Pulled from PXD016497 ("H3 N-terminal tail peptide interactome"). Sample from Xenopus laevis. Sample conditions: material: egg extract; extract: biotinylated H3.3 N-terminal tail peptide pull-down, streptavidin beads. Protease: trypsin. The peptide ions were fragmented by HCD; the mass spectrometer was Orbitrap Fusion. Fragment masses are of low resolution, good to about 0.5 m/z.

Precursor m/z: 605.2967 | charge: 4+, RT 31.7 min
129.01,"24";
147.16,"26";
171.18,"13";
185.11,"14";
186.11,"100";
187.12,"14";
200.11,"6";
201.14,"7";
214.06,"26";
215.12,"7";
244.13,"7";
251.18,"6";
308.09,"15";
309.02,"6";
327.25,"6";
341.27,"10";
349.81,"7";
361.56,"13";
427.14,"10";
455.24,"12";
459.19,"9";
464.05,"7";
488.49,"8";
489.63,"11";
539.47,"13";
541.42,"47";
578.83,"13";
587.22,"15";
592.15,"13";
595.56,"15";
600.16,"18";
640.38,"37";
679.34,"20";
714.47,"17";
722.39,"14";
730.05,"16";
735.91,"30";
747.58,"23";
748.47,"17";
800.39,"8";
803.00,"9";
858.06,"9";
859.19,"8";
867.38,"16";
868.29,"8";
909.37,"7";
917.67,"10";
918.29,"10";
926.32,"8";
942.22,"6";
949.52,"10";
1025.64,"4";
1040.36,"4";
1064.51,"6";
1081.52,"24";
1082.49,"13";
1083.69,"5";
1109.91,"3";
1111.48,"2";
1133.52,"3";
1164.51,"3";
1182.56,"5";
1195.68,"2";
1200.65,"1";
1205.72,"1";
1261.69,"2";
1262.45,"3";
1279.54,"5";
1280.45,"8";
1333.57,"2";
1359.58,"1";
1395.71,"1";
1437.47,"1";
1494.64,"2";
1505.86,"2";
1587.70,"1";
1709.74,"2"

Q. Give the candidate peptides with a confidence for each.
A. NVLGHM[Oxidation]QQGGTPTPFDRNFGTK
ID confidence: 99%
Also possible: none close

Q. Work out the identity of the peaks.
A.
147.16,y1
722.39,y6
1081.52,y9
541.42,y9++
1182.56,y10
592.15,y10++
1279.54,y11
640.38,y11++
1494.64,y14
949.52,y17++
679.34,y18+++
735.91,y20+++
214.06,b2
327.25,b3
129.01,y1-H2O
1064.51,y9-NH3
1164.51,y10-H2O
803.00,y15-H2O++
186.11,a2
867.38,y16-NH3++ or y16-H2O++
918.29,b17-H2O++ or b17-NH3++
1082.49,y9 isotope

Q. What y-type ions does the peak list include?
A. y1, y6, y9, y10, y11, y14, y17, y18 and y20.

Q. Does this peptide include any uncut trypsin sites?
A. n = 1; after R17.